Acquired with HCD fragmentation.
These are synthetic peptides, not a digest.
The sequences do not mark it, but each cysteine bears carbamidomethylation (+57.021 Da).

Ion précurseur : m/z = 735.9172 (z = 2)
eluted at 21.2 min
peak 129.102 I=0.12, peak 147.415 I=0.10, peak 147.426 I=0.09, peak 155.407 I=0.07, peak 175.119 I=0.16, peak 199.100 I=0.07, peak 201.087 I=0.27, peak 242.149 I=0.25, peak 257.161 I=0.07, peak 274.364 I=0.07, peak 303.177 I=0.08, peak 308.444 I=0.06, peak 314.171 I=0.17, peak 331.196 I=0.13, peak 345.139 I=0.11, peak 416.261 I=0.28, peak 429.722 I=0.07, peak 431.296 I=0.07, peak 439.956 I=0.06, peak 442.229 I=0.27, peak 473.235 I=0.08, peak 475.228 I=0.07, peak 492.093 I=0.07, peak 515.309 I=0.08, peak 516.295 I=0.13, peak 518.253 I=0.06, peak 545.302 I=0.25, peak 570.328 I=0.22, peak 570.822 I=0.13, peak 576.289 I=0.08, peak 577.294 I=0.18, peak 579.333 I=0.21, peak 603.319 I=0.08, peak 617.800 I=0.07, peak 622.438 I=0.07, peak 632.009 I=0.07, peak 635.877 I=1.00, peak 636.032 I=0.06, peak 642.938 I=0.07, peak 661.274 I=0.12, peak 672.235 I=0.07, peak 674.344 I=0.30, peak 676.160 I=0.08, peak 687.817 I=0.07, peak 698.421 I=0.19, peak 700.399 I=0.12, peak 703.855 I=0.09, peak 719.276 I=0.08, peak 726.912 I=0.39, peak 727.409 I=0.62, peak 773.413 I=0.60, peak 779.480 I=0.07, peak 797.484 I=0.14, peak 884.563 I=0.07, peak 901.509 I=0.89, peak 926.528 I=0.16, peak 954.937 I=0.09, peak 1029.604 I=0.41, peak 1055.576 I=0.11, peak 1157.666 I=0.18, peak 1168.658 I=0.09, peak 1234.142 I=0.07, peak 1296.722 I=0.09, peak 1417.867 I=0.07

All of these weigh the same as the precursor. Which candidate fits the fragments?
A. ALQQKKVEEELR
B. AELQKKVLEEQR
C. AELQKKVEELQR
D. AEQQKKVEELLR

Final answer: C, AELQKKVEELQR.

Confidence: near certain, 99%
Ions assigned: 175.119 is y(1) | 201.087 is b(2) | 242.149 is internal LQ | 257.161 is internal QK | 303.177 is y(2) | 314.171 is b(3) | 416.261 is y(3) | 442.229 is b(4) | 515.309 is y(8)++ | 545.302 is y(4) | 570.328 is b(5) | 570.822 is y(9)-NH3++ | 579.333 is y(9)++ | 635.877 is y(10)++ | 674.344 is y(5) | 698.421 is b(6) | 700.399 is y(11)++ | 726.912 is precursor-H2O++ | 727.409 is precursor-NH3++ | 773.413 is y(6) | 779.480 is b(7)-H2O | 797.484 is b(7) | 901.509 is y(7) | 926.528 is b(8) | 1029.604 is y(8) | 1055.576 is b(9) | 1157.666 is y(9) | 1168.658 is b(10) | 1296.722 is b(11)